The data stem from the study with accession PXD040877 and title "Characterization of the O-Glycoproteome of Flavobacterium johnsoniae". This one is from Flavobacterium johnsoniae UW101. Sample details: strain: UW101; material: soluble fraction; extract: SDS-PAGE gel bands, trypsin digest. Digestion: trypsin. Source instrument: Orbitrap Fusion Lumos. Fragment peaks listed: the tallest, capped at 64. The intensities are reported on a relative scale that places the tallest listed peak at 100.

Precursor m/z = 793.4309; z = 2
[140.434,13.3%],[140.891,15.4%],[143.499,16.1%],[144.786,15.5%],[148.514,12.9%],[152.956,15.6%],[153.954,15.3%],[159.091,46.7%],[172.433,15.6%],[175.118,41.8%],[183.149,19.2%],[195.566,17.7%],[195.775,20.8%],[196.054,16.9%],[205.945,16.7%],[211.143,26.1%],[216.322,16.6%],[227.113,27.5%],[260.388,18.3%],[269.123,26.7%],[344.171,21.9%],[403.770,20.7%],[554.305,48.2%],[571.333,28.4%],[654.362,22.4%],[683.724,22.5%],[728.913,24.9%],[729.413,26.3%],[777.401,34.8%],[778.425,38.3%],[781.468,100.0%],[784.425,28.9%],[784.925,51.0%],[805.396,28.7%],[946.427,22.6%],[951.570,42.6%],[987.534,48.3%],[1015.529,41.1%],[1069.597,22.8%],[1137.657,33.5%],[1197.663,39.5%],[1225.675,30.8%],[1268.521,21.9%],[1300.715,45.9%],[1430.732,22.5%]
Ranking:
1) [+42.0106]-SRYWGIPLPIWR (high, 85%)
Molecular formula: C78H112N20O16; Calculated monoisotopic mass: 1584.8565 Da; Precursor mass error: -5.8 ppm; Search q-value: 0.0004; Taxon: Flavobacterium johnsoniae; Residues the ladder does not order: G5-I6, P7-L8, P9-I10
Peak identities:
[140.434,13.3%] [?],[140.891,15.4%] [?],[143.499,16.1%] [?],[144.786,15.5%] [?],[148.514,12.9%] [?],[152.956,15.6%] [?],[153.954,15.3%] [?],[159.091,46.7%] [W immonium],[172.433,15.6%] [?],[175.118,41.8%] [y1],[183.149,19.2%] [internal IP-CO],[195.566,17.7%] [?],[195.775,20.8%] [?],[196.054,16.9%] [?],[205.945,16.7%] [?],[211.143,26.1%] [internal IP],[216.322,16.6%] [?],[227.113,27.5%] [?],[260.388,18.3%] [?],[269.123,26.7%] [b2-NH3],[344.171,21.9%] [y2-NH3],[403.770,20.7%] [?],[554.305,48.2%] [y4-NH3],[571.333,28.4%] [y4],[654.362,22.4%] [?],[683.724,22.5%] [?],[728.913,24.9%] [y11²⁺],[729.413,26.3%] [y11²⁺ iso1],[777.401,34.8%] [a6],[778.425,38.3%] [?],[781.468,100.0%] [y6],[784.425,28.9%] [parent-H2O²⁺],[784.925,51.0%] [parent-NH3²⁺],[805.396,28.7%] [b6],[946.427,22.6%] [?],[951.570,42.6%] [y8],[987.534,48.3%] [a8],[1015.529,41.1%] [b8],[1069.597,22.8%] [?],[1137.657,33.5%] [y9],[1197.663,39.5%] [?],[1225.675,30.8%] [b10],[1268.521,21.9%] [?],[1300.715,45.9%] [y10],[1430.732,22.5%] [?]